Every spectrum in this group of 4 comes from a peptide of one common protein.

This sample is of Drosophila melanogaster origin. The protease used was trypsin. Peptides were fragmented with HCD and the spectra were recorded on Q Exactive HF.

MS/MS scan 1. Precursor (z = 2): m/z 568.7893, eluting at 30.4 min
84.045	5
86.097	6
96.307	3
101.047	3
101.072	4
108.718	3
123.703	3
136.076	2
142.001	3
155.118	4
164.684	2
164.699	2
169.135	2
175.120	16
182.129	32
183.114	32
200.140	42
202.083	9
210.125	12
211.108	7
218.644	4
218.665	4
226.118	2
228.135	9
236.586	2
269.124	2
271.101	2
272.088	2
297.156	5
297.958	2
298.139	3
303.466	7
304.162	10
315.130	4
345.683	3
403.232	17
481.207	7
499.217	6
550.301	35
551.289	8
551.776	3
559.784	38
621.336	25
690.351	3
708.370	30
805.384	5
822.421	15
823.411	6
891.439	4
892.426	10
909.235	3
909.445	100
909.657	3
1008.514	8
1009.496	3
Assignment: QVSNSAFVER - 99%
Annotated peaks: y1 (175.120); y2 (304.162); y3 (403.232); y4 (550.301); y5 (621.336); y6 (708.370); y7 (822.421); y8 (909.445); y9 (1008.514); b2 (228.135); y6-H2O^2 (345.683); y7-NH3 (805.384); y8-H2O (891.439); y8-NH3 (892.426); b2-H2O (210.125); b2-NH3 (211.108); b3-H2O (297.156); b3-NH3 (298.139); b5-NH3 (499.217); a1 (101.072); a2 (200.140); prec-H2O^2 (559.784); SN internal (202.083); imm(E-H2O) (84.045)

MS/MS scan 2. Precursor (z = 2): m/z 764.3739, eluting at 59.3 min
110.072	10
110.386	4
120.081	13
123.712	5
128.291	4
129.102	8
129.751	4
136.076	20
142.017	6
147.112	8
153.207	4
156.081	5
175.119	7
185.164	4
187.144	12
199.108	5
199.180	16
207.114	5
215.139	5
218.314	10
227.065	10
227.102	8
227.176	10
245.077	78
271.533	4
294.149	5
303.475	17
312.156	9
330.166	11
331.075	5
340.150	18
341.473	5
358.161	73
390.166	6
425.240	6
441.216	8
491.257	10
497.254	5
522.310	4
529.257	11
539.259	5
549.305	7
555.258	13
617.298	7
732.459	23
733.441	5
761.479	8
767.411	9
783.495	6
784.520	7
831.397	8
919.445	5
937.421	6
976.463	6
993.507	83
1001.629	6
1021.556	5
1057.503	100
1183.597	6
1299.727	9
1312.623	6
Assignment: EDLIPEYLNFM(ox)K - 99%
Annotated peaks: y1 (147.112); y2 (294.149); y3 (441.216); y4 (555.258); y6 (831.397); y8 (1057.503); y8^2 (529.257); b2 (245.077); b3 (358.161); y1-H2O (129.102); y6-CH4SO (767.411); y8-CH4SO (993.507); y8-CH4SO^2 (497.254); b2-H2O (227.065); b3-H2O (340.150); a3 (330.166); PE-CO internal (199.108); LI-CO internal (199.180); PE internal (227.102); LI internal (227.176); PEY internal (390.166); PEYLN internal (617.298); imm(F) (120.081); imm(Y) (136.076)

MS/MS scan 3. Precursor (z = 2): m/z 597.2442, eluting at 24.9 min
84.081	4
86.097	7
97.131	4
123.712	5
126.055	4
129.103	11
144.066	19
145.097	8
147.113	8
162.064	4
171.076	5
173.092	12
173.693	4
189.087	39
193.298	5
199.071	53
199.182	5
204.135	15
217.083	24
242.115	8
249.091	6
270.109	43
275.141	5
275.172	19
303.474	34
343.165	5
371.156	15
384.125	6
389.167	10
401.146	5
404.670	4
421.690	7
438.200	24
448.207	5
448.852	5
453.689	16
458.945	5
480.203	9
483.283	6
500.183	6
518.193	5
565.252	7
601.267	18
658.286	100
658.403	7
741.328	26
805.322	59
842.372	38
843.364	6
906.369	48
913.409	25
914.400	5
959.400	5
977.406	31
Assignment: DTATM(ox)GYM(diox)AGK - 90%
Annotated peaks: y1 (147.113); y2 (204.135); y3 (275.172); y4 (438.200); y5 (601.267); y6 (658.286); y7 (805.322); y8 (906.369); y8^2 (453.689); y9 (977.406); b2 (217.083); b4 (389.167); y1-H2O (129.103); y7-CH4SO (741.328); y8-CH4SO (842.372); y8-CH4SO^2 (421.690); y9-CH4SO (913.409); y9-H2O (959.400); y9-H2O^2 (480.203); b2-H2O (199.071); b3-H2O (270.109); b4-H2O (371.156); b5-H2O (518.193); a2 (189.087); TA-CO internal (145.097); TA internal (173.092); TM(ox) internal (249.091); GYM(diox) internal (384.125); imm(K-NH3) (84.081)

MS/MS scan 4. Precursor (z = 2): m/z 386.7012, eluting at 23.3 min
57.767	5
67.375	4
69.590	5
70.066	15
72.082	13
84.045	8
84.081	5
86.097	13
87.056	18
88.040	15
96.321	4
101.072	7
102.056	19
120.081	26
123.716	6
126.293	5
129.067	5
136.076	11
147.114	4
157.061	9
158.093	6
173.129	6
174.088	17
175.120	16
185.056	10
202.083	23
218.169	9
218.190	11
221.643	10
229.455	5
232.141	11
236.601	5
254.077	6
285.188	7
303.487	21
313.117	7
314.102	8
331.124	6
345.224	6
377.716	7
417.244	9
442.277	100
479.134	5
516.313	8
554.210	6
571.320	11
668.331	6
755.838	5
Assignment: NSEPLGR - 98%
Annotated peaks: y1 (175.120); y2 (232.141); y3 (345.224); y4 (442.277); y4^2 (221.643); y5 (571.320); b2 (202.083); b3 (331.124); y1-NH3 (158.093); b2-NH3 (185.056); b3-H2O (313.117); b3-NH3 (314.102); a1 (87.056); a2 (174.088); imm(P) (70.066); imm(E-H2O) (84.045); imm(L/I) (86.097); imm(E) (102.056)

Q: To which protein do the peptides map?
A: Heat shock protein 83 (Hsp83, P02828).

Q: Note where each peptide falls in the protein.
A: NSEPLGR (164-170), EDLIPEYLNFMK (360-371), QVSNSAFVER (486-495), DTATMGYMAGK (606-616).

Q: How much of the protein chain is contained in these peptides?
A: Out of 717 residues, 40; that is 6%.